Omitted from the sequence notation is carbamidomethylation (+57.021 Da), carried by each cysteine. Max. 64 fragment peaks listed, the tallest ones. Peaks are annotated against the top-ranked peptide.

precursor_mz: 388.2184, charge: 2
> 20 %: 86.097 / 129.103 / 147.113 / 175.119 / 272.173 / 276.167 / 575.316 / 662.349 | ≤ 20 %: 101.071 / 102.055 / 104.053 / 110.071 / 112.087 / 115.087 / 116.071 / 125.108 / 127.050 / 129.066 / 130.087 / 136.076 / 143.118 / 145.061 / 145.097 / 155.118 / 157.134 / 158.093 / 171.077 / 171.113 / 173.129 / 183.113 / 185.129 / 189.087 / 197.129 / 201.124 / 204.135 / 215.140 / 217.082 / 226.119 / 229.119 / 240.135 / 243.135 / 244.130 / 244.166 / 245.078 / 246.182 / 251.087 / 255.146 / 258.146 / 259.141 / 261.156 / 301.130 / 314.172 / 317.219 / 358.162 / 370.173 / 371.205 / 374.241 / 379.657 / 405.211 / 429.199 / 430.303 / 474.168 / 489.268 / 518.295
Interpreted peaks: {"86.097": "immonium L/I", "102.055": "immonium E", "112.087": "immonium R-NH3", "127.050": "SG-H2O internal", "143.118": "GI-CO internal", "145.061": "SG internal", "158.093": "y1-NH3", "171.113": "GI internal", "173.129": "a2", "175.119": "y1", "183.113": "b2-H2O", "201.124": "b2", "215.140": "IE-CO internal", "240.135": "b3-H2O", "243.135": "IE internal", "258.146": "b3", "259.141": "y2-NH3", "276.167": "y2", "405.211": "y3", "518.295": "y4", "575.316": "y5", "662.349": "y6"}
Top candidate: LSGIETR
Reliability: 0.99
Mods: none; Molecular formula: C32H58N10O12; Calculated mass: 774.4236 Da; Precursor mass error: -1.7 ppm; Bond coverage: 6 of 6; Precursor neutral mass: 774.422 Da

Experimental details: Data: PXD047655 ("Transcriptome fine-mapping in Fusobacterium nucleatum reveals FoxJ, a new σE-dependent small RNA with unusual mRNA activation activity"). The sample was sourced from Fusobacterium nucleatum subsp. nucleatum ATCC 23726. Experimental condition: strain: ATCC 23726; material: cells; genome: NZ_CP028109.1. Digestion was done with trypsin. Fragmentation by HCD; spectra measured on Orbitrap Fusion.